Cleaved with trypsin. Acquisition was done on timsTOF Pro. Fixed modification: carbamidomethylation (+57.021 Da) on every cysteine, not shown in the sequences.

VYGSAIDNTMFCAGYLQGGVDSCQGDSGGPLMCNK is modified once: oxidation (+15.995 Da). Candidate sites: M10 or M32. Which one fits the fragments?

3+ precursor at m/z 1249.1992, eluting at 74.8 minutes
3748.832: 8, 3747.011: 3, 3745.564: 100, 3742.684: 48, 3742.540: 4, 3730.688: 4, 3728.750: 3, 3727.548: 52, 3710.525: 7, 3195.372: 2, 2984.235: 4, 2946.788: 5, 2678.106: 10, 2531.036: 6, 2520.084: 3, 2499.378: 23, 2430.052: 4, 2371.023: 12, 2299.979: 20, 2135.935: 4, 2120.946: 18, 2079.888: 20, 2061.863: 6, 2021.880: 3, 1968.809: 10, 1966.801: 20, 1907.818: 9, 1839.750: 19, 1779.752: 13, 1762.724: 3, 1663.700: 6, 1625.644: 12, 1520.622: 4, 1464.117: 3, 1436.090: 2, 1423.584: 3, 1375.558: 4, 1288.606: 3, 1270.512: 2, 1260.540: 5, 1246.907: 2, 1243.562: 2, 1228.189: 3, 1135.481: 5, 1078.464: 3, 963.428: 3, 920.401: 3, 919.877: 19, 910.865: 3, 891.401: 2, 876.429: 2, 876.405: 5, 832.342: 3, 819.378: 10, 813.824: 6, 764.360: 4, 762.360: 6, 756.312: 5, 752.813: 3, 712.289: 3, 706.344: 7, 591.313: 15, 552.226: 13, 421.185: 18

Looking at y19 at 1966.801, y20 at 2079.888 and y22 at 2299.979, the match is with M10, not with M32. The site is M10, and the peptide is written VYGSAIDNTM[+15.9949]FCAGYLQGGVDSCQGDSGGPLMCNK.

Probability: 99%
Ion assignments:
- y3, 421.185
- y4, 552.226
- y6, 762.360
- y7, 819.378
- y8, 876.405
- y9, 963.428
- y10, 1078.464
- y11, 1135.481
- y13, 1423.584
- y13 2+, 712.289
- y15, 1625.644
- y18 2+, 919.877
- y19, 1966.801
- y20, 2079.888
- y22, 2299.979
- y23, 2371.023
- y24, 2531.036
- y25, 2678.106
- y28 2+, 1520.622
- b6, 591.313
- b7, 706.344
- b12, 1375.558
- b16, 1779.752
- b17, 1907.818
- b19, 2021.880
- b20, 2120.946
- b29, 2984.235
- y18-H2O 2+, 910.865
- y20-H2O, 2061.863
- b16-NH3, 1762.724
- prec, 3745.564